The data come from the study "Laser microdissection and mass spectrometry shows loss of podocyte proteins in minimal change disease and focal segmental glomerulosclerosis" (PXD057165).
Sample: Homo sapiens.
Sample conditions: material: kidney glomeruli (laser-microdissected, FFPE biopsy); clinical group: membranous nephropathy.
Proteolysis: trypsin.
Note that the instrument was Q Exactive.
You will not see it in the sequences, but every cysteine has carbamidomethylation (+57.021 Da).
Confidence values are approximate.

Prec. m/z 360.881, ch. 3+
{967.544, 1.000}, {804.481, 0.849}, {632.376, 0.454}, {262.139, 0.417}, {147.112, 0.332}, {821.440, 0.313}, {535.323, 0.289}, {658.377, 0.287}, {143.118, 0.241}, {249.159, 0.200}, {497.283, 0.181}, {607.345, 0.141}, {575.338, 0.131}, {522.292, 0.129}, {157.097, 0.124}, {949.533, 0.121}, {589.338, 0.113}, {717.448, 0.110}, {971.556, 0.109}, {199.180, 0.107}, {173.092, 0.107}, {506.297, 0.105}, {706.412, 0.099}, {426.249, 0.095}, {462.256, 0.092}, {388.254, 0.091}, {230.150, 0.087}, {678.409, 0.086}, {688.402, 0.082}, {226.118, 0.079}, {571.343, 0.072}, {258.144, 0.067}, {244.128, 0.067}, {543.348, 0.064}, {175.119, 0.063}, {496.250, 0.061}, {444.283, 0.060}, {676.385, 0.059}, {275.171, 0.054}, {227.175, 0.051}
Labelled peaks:
147.11 → y1
230.15 → internal-KT
249.16 → a2
462.26 → y4
506.30 → b4
575.34 → y5
658.38 → y6-H2O
676.39 → y6
688.40 → b6-H2O
706.41 → b6
804.48 → y7
949.53 → y8-H2O
967.54 → y8
First choice: LYKTLSEVK (firm)
Monoisotopic mass: 1079.6227 Da
Intensity explained: 48%
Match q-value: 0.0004
Protein: Utrophin (UTRN, P46939)
Protein positions: 1481-1489
Protein's organism: Homo sapiens